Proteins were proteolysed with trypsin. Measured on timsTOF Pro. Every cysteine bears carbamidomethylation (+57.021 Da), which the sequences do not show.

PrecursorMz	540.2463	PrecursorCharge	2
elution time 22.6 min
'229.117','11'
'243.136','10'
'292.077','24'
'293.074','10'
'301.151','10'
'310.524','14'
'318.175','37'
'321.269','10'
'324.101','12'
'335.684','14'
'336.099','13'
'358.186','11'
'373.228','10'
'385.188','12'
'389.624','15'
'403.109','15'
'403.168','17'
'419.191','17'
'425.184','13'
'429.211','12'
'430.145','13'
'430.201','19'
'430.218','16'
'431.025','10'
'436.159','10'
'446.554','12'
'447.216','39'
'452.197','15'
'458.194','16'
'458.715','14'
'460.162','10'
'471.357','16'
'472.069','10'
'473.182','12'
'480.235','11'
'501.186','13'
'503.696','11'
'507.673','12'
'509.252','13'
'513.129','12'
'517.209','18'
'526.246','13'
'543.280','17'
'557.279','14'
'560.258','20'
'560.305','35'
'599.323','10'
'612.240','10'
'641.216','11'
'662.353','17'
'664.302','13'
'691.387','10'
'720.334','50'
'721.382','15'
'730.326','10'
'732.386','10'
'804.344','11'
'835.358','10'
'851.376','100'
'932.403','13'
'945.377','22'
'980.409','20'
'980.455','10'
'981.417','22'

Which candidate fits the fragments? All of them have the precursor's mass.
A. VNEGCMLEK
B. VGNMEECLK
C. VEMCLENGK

Choose C, VEMCLENGK. Ion matches (b and y): 2 for A, 1 for B and 7 for C.

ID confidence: very high
Interpreted peaks:
851.376: y7
720.334: y6
447.216: y4
318.175: y3
560.305: y5
981.417: y8 isotope
980.409: y8
543.280: y5-NH3
429.211: y4-H2O
229.117: b2
301.151: y3-NH3